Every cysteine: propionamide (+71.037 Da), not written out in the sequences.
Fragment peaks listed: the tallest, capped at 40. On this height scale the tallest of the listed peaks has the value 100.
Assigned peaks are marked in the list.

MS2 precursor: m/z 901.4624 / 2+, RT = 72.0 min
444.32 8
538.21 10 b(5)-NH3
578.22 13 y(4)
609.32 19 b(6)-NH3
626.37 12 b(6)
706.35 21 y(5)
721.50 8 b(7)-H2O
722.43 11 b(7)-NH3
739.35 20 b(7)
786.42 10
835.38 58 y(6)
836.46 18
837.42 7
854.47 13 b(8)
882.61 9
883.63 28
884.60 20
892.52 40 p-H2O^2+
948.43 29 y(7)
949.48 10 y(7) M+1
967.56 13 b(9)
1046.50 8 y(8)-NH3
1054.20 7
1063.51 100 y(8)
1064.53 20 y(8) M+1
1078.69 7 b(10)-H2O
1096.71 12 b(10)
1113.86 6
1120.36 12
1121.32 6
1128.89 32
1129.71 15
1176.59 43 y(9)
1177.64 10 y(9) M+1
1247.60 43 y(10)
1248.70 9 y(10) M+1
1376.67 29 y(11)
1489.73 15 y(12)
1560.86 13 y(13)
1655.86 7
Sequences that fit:
- QLALEAIDIEQNWMK: almost certain
PTMs: none; Elemental formula: C80H128N20O25S; Calculated mass: 1800.9080 Da; Precursor error: +1.2 ppm; Explained intensity: 76%; Bond coverage: 10 of 14; Observed mass: 1800.910 Da; Order not shown by the fragments: Q1-L2, N12-K15

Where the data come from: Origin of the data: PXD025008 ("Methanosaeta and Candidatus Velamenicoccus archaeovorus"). The sample: run type: fraction series; organism: Methanosaeta and Candidatus Velamenicoccus archaeovorus (enrichment culture); material: cells; medium: methanogenic medium with limonene as carbon source; extract: 10 000 S pellet (10kS cells); fraction: gel slice 02. Digestion of the proteins employed trypsin. How were the spectra acquired? On LTQ Orbitrap Velos, using CID. The fragment scans are low resolution (about ±0.5 m/z).